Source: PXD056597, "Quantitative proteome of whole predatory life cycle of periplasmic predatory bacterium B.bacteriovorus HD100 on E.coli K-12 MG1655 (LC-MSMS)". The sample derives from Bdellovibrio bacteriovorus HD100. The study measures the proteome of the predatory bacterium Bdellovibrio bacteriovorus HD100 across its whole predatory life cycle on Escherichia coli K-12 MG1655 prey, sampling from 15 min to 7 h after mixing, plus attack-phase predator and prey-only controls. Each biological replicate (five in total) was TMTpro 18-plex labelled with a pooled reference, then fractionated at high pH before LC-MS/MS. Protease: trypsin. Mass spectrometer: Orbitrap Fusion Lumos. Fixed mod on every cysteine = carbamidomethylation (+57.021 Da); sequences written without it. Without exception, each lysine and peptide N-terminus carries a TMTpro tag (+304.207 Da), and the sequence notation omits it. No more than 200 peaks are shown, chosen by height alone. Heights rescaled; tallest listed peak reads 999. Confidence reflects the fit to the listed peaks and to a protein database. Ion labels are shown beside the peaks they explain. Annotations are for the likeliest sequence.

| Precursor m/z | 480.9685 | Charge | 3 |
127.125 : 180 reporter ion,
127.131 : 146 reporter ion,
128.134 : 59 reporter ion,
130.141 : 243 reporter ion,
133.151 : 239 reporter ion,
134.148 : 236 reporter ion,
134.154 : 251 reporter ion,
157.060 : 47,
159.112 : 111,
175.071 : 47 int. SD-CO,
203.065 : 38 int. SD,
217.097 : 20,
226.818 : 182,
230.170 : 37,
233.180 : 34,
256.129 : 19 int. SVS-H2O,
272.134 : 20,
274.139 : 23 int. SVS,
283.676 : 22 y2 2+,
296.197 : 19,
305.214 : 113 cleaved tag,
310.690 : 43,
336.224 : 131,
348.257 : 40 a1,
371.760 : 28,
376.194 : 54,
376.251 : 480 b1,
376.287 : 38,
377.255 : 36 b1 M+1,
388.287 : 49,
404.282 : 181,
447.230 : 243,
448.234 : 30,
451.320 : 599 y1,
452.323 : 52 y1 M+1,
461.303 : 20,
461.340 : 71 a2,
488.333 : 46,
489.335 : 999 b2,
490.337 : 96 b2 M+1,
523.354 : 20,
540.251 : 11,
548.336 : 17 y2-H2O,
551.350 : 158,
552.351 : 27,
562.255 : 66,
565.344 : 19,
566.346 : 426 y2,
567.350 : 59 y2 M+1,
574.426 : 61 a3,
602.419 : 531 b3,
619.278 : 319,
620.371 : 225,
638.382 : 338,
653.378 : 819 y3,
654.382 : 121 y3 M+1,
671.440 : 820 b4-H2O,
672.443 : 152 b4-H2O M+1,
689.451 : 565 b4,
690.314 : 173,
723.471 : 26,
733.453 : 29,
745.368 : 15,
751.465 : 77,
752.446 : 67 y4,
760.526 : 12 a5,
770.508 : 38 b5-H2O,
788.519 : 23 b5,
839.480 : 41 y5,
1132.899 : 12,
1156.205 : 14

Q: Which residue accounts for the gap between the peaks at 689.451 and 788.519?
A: The observed gap, 99.068, agrees with the residue mass of valine (V), 99.068.

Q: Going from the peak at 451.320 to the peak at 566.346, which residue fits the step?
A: The gap comes to 115.026. The residue that fits is aspartate (D), residue mass 115.027.

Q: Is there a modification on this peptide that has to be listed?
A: No reportable modification.

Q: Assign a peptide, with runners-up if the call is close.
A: ALLSVSDK - 0.99

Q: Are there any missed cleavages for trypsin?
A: None.